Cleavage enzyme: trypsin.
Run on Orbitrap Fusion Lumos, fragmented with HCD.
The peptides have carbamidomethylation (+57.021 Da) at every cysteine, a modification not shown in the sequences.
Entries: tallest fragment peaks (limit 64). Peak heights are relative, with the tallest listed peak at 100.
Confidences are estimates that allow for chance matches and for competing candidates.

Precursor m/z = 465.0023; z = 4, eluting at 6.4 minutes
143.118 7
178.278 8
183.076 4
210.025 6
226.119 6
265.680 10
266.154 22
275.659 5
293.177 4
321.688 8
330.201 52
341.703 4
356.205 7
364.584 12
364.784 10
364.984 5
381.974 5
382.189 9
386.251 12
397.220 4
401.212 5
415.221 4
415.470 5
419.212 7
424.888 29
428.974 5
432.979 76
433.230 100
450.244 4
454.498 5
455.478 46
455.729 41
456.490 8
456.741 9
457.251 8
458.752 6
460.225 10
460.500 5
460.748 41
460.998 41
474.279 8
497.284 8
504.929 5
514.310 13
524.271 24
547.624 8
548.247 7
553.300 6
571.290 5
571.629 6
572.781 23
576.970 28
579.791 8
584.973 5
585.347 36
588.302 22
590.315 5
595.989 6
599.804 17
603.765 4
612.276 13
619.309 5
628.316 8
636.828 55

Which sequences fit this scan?
AQRTKPQMQEERRAK
Certainty: 0.99

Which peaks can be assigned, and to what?
265.680 [y(4)²⁺], 330.201 [y(5)²⁺], 458.752 [y(7)²⁺], 524.271 [y(8)²⁺], 588.302 [y(9)²⁺], 636.828 [y(10)²⁺], 424.888 [y(10)³⁺], 553.300 [y(13)³⁺], 595.989 [y(14)³⁺], 356.205 [b(3)], 457.251 [b(4)], 585.347 [b(5)], 293.177 [b(5)²⁺], 341.703 [b(6)²⁺], 599.804 [b(10)²⁺], 321.688 [y(5)-NH3²⁺], 450.244 [y(7)-NH3²⁺], 579.791 [y(9)-NH3²⁺], 628.316 [y(10)-NH3²⁺], 183.076 [b(2)-NH3], 397.220 [b(7)-NH3²⁺], 460.500 [prec-H2O⁴⁺], 460.748 [prec-NH3⁴⁺], 386.251 [internal RTK], 514.310 [internal QRTK], 460.998 [prec-NH3⁴⁺+i]

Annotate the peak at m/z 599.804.
The peak at m/z 599.804 is the ion b(10)²⁺, which here means the first 10 residues (AQRTKPQMQE), charge 2+.

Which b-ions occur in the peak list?
b3, b4, b5, b6 and b10.